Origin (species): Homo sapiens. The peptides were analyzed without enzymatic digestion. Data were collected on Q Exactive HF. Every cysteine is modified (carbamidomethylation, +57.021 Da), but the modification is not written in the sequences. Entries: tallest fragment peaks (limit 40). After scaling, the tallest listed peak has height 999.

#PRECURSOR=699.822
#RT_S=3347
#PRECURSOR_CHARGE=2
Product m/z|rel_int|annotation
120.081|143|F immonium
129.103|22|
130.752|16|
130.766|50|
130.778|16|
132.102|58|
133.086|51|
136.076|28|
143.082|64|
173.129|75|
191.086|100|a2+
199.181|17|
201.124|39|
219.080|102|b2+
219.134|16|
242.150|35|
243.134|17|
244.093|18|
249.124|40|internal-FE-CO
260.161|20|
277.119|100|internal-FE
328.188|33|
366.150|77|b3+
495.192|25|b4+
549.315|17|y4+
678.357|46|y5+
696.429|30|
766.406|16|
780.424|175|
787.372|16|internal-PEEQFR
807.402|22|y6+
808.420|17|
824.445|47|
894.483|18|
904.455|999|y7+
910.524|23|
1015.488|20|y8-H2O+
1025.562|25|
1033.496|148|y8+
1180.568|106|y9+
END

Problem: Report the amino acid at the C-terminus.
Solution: Valine (V)

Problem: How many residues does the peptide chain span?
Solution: 11 residues.

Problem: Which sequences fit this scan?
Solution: SMFEPEEQFRV
Probability: 99%
Other possibilities: nothing close

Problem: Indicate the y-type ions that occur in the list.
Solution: y4, y5, y6, y7, y8 and y9.

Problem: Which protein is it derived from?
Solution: Extracellular matrix organizing protein FRAS1 (FRAS1, Q86XX4), residues 2994 to 3004.